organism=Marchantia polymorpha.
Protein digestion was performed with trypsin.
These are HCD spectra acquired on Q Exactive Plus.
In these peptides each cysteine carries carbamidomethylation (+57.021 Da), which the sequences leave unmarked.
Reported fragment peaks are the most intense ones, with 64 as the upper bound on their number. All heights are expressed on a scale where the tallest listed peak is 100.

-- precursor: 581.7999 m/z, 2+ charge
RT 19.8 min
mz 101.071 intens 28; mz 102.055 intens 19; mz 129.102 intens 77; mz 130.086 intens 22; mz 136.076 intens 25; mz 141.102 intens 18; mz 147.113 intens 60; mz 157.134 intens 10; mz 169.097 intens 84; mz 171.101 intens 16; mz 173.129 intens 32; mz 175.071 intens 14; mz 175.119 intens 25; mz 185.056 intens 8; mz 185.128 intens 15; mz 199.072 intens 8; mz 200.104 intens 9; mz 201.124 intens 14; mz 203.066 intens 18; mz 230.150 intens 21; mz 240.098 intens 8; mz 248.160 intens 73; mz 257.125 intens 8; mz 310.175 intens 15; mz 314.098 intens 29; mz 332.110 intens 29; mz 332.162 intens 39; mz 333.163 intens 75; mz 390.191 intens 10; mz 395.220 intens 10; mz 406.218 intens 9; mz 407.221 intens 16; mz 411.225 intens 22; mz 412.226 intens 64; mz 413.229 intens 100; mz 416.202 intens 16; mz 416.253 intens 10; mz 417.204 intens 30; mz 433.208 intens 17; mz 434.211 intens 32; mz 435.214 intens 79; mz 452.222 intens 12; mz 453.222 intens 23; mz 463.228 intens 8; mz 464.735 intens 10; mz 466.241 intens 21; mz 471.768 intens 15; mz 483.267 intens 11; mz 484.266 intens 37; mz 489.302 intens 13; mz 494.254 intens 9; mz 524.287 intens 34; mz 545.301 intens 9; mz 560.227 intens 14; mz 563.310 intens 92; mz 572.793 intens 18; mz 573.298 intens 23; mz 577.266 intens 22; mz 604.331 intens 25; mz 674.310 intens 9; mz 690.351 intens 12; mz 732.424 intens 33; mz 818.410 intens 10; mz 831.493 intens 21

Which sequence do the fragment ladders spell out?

The precursor ion (m/z 581.7999, charge 2+) has a neutral mass of 1161.585 Da.

Beginning at water plus a proton (19.018), read the y ions from the C-terminus:
y1 147.113: +128.095 = K
y2 248.160: +101.047 = T
y4 489.302: +241.142 = a gap (could be L/I + Q, in either order)
y5 604.331: +115.029 = D
y6 732.424: +128.093 = K
y7 831.493: +99.069 = V
Subtract the last y ion from the whole peptide (MH+): 331.10 = an unread stretch

Starting from a proton (1.007), the b series reads from the N-terminus:
b2 203.066: +202.059 = a gap (could be A + M, or D + S, in either order)
b3 332.110: +129.044 = E

Together the steps give <gap 202.059>EVKD<gap 241.142>TK, with each open stretch written as its mass.

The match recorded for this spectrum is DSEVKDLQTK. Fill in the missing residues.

202.059 = DS (calculated 202.059)
241.142 = LQ (calculated 241.143)
The peptide's calculated mass is 1161.588 Da.

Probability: 99%
Peak identities: Q immonium at 101.07, E immonium at 102.06, y1-H2O+ at 129.10, y1-NH3+ at 130.09, y1+ at 147.11, a2+ at 175.07, b2-H2O+ at 185.06, b2+ at 203.07, y2-H2O+ at 230.15, y2+ at 248.16, b3-H2O+ at 314.10, b3+ at 332.11, y7++ at 416.25, y8-H2O++ at 471.77, y4+ at 489.30, y9++ at 524.29, precursor-H2O++ at 572.79, precursor-H2O++ isotope at 573.30, y5+ at 604.33, y6+ at 732.42, y7+ at 831.49